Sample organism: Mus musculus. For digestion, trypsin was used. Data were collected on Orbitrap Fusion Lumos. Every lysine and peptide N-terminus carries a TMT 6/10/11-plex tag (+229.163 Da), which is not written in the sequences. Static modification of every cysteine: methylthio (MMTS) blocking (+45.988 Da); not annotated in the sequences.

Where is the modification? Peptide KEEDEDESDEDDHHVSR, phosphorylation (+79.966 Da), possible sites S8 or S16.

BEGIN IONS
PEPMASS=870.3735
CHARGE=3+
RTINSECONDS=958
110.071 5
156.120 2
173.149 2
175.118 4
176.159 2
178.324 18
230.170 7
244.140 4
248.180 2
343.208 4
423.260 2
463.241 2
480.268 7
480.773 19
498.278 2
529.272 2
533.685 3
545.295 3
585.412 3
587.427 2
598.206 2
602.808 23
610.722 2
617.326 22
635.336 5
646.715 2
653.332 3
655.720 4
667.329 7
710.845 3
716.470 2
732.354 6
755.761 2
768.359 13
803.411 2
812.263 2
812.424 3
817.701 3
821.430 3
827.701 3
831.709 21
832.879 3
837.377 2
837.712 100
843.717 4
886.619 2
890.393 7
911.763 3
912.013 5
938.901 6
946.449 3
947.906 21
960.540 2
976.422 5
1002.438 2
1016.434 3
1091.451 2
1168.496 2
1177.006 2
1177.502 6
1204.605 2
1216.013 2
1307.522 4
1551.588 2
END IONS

On the basis of b9^2 at 768.359, b11^2 at 890.393 and b12^2 at 947.906, the site that fits is S16, not S8. S16 bears the modification, and the peptide is KEEDEDESDEDDHHVS[Phospho]R.

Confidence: firm
Assignments: 175.118 y1, 587.427 b1, 716.470 b2, 423.260 b3^2, 960.540 b4, 480.773 b4^2, 545.295 b5^2, 1204.605 b6, 602.808 b6^2, 667.329 b7^2, 710.845 b8^2, 768.359 b9^2, 832.879 b10^2, 890.393 b11^2, 947.906 b12^2, 1016.434 b13^2, 244.140 y2-H3PO4, 343.208 y3-H3PO4, 480.268 y4-H3PO4, 617.326 y5-H3PO4, 732.354 y6-H3PO4, 976.422 y8-H3PO4, 1091.451 y9-H3PO4, 1307.522 y11-H3PO4, 1551.588 y13-H3PO4, 938.901 b12-H2O^2, 837.712 parent-H3PO4^3, 110.071 immonium H, 230.170 cleaved tag